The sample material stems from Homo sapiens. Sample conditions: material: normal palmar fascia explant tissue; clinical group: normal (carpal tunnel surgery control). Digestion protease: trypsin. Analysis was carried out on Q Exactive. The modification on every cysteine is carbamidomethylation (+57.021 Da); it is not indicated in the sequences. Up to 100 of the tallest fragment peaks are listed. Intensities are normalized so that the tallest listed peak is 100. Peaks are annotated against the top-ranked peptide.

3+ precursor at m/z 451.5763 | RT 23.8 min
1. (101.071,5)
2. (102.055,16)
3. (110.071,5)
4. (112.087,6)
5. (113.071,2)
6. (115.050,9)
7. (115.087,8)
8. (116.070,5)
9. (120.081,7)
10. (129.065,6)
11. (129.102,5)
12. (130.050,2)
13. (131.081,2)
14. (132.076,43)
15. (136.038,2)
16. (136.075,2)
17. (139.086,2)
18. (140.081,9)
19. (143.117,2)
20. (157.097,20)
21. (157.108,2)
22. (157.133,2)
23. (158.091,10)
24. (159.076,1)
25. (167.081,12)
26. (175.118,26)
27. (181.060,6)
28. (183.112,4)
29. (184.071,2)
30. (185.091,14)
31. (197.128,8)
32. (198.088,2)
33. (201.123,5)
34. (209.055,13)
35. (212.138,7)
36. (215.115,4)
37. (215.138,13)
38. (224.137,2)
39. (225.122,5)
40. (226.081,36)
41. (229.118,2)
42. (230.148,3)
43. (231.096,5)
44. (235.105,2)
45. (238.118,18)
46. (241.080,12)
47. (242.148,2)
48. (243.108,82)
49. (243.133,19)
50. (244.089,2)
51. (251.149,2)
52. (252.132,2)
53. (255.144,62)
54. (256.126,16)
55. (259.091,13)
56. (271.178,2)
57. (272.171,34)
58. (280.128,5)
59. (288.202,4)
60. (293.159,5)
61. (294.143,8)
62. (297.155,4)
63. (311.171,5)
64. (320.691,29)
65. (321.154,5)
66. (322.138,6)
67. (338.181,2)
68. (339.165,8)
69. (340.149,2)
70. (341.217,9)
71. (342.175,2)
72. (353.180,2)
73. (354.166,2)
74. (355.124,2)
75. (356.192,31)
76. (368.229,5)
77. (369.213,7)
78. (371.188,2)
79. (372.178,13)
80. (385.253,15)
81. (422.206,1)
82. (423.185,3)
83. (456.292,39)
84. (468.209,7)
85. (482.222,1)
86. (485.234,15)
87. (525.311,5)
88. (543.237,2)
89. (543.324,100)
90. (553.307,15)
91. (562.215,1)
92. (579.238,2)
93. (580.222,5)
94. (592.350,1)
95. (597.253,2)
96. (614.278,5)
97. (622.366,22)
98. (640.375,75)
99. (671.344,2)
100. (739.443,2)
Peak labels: 175.118 (y1 +R); 272.171 (y2 +P); 385.253 (y3 +L); 456.292 (y4 +A); 543.324 (y5 +S); 640.375 (y6 +P); 320.691 (y6++); 739.443 (y7 +V); 243.108 (b2 +NQ); 356.192 (b3 +L); 485.234 (b4 +E); 614.278 (b5 +E); 157.108 (y1-H2O); 158.091 (y1-NH3); 255.144 (y2-NH3); 368.229 (y3-NH3); 525.311 (y5-H2O); 622.366 (y6-H2O); 226.081 (b2-NH3); 338.181 (b3-H2O); 339.165 (b3-NH3); 468.209 (b4-NH3); 597.253 (b5-NH3); 215.115 (a2); 131.081 (int(SA-CO)); 157.097 (int(PS-CO)); 159.076 (int(SA)); 167.081 (int(PS-H2O)); 185.091 (int(PS)); 197.128 (int(VP)); 201.123 (int(EV-CO)); 215.138 (int(LE-CO)); 225.122 (int(LE-H2O)); 229.118 (int(EV)); 231.096 (int(EE-CO)); 241.080 (int(EE-H2O)); 242.148 (int(QL)); 243.133 (int(LE)); 259.091 (int(EE)); 353.180 (int(QLE-H2O)); 354.166 (int(LEE-H2O)); 369.213 (int(PSAL)); 371.188 (int(QLE)); 372.178 (int(LEE)); 101.071 (Q immonium); 102.055 (E immonium); 112.087 (R-NH3 immonium)
What it could be:
  NQLEEVPSALPR - high
Error: -1.9 ppm; Explained intensity: 74%; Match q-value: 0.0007; From protein: Prolargin (PRELP, P51888)